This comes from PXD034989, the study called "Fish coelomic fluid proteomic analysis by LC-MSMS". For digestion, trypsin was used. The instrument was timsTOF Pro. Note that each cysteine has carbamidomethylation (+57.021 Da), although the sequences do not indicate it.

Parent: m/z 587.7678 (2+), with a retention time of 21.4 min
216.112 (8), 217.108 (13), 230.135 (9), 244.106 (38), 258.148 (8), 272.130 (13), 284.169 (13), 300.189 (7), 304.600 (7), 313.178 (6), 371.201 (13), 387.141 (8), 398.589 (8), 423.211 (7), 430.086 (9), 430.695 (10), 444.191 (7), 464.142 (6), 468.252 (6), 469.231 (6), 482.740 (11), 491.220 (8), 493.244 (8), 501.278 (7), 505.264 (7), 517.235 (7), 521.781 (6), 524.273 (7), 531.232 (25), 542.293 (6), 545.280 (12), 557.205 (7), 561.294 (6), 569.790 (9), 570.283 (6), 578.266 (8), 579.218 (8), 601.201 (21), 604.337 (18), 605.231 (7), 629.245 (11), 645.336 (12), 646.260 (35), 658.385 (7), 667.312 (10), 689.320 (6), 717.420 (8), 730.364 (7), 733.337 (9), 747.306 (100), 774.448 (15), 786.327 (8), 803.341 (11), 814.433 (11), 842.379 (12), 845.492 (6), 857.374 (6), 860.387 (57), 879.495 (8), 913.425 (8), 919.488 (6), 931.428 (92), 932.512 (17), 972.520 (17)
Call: GWALTDCSHK - 0.99
Mods: only the fixed ones; Molecular formula: C50H75N15O16S; Theoretical neutral mass: 1173.5237 Da; Error: -2.3 ppm; Backbone bonds with an ion: 7 of 9; Neutral mass: 1173.521 Da; Order taken from the database: G1-W2, H9-K10
Assigned peaks:
284.169: y2
371.201: y3
531.232: y4
646.260: y5
747.306: y6
860.387: y7
430.695: y7(2+)
931.428: y8
244.106: b2
842.379: y7-H2O
913.425: y8-H2O
786.327: b7-H2O
216.112: a2
464.142: int(TDCS)